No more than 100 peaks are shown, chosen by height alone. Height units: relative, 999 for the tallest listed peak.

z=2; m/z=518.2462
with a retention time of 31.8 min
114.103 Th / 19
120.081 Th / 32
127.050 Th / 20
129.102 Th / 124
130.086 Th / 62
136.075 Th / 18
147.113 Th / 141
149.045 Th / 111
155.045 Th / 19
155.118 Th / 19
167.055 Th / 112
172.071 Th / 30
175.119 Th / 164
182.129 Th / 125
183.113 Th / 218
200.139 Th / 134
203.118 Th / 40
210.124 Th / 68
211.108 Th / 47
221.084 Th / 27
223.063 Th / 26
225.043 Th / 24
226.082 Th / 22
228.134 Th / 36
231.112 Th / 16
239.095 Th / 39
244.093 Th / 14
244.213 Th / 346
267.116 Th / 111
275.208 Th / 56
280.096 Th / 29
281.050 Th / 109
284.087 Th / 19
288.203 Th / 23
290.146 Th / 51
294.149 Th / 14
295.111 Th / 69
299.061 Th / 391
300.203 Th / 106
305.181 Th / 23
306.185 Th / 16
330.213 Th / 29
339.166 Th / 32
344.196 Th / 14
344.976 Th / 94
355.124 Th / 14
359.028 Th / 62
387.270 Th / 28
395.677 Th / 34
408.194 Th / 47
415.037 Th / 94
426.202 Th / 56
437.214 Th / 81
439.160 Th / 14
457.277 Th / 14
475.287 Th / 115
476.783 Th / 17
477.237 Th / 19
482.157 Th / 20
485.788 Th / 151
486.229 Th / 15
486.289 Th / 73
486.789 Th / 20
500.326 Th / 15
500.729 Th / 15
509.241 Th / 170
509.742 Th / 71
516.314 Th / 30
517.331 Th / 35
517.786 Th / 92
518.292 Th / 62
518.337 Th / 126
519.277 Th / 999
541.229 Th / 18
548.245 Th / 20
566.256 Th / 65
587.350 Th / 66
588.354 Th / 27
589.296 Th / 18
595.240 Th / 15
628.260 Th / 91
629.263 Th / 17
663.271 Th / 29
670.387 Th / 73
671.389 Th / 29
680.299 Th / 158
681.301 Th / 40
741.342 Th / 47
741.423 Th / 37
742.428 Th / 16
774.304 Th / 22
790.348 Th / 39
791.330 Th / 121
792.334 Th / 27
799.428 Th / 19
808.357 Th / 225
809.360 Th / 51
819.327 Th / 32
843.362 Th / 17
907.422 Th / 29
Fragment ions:
mz,ion
175.119,y1
290.146,y2
437.214,y3
566.256,y4
680.299,y5
808.357,y6
907.422,y7
228.134,b2
548.245,y4-18
663.271,y5-17
790.348,y6-18
791.330,y6-17
395.677,y6-18(2+)
210.124,b2-18
211.108,b2-17
339.166,b3-17
843.362,b7-18
200.139,a2
509.241,precursor-18(2+)
120.081,immonium F
509.742,precursor-18(2+)+i
681.301,y5+i
792.334,y6-17+i
809.360,y6+i
Best candidate: QVQNEFDR, 99%
Modifications: none
Elemental formula: C43H66N14O16
Theoretical neutral mass: 1034.4781 Da
Explained intensity: 25%
Cleavages seen: 7 of 7
Protein's organism: Entamoeba histolytica
Neutral mass: 1034.478 Da

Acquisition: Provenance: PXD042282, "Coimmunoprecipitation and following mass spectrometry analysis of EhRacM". Origin (species): Entamoeba histolytica HM-1:IMSS. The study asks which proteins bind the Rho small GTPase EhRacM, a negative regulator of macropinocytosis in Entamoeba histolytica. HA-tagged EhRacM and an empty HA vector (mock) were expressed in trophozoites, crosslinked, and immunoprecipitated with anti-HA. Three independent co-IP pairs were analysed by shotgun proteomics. Experimental condition: strain: HM-1:IMSS; material: trophozoites; genotype: empty vector (pEhEx-HA mock); treatment: DSP crosslinking; medium: BIS medium; extract: anti-HA co-immunoprecipitation eluate. Proteolytic enzyme: trypsin. What were the spectra measured on? Orbitrap Fusion Lumos.